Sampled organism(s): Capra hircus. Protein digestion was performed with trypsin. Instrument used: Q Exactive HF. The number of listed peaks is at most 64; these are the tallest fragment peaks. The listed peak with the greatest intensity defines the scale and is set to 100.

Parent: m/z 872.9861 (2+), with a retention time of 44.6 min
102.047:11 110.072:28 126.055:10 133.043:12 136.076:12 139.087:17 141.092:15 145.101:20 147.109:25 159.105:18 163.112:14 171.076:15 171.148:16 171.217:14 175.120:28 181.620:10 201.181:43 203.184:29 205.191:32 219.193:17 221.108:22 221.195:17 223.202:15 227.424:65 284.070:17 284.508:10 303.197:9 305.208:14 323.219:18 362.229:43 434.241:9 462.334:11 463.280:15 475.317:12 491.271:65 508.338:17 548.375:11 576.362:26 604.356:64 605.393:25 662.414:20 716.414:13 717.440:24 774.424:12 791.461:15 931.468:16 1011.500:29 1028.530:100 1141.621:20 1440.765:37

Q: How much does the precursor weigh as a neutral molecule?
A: It comes to 1743.958 Da, via (m/z − 1.00728) × 2.

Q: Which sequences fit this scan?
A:
  (itraq8)-GEILPPVGFNQNR - 0.98

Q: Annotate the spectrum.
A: 175.120 (y1+), 305.208 (cleaved tag), 362.229 (b1+), 463.280 (a2+), 491.271 (b2+), 576.362 (a3+), 604.356 (b3+), 717.440 (b4+), 931.468 (y8+), 1011.500 (y9-NH3+), 1028.530 (y9+), 1141.621 (y10+)

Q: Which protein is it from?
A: Uncharacterized protein (LOC102181962, A0A452EHF7), residues 312 to 324.

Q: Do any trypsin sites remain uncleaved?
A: None.

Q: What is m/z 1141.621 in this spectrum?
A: mz=1141.621; ion=y10+; description=the last 10 residues (LPPVGFNQNR), charge 1+

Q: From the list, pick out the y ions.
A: y1, y8, y9 and y10.